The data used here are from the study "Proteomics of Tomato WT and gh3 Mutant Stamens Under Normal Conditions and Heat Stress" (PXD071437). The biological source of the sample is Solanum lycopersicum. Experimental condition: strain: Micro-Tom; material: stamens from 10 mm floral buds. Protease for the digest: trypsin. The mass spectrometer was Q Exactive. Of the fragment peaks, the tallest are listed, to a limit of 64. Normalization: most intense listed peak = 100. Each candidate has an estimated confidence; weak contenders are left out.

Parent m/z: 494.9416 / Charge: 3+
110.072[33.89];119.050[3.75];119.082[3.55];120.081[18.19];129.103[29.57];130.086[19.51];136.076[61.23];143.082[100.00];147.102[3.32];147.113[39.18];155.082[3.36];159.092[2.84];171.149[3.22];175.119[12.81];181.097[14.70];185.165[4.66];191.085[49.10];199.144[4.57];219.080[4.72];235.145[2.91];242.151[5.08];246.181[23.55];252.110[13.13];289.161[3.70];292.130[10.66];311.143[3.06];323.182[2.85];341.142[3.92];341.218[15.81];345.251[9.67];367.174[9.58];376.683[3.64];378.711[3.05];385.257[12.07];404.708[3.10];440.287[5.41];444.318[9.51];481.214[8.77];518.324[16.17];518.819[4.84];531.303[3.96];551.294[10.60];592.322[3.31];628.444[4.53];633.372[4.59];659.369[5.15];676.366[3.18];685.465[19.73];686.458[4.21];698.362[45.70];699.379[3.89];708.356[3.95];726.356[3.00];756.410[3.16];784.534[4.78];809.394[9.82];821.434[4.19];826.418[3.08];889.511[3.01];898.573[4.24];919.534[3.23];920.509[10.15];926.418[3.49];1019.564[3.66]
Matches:
#1 SMTQHNVGALVVVK (prob. 0.99)
Modified residues: none
Molecular formula: C64H111N19O19S
Calculated monoisotopic mass: 1481.8024 Da
Error: +0.4 ppm
Intensity explained: 43%
Bonds covered: 11 of 13
Species: Solanum lycopersicum
Precursor neutral mass: 1481.803 Da
Order not fixed by the main ion series: S1-M2, T3-Q4
Ion assignments: 191.09: a2, 147.11: y1, 110.07: immonium H, 129.10: y1-H2O, 246.18: y2, 685.47: y7, 130.09: y1-NH3, 518.32: y10++, 341.22: internal VGAL, 292.13: a3, 345.25: y3, 367.17: internal TQH, 444.32: y4, 481.21: internal TQHN, 242.15: internal GAL, 784.53: y8, 219.08: b2, 628.44: y6, 898.57: y9, 341.14: b6-H2O++, 926.42: b9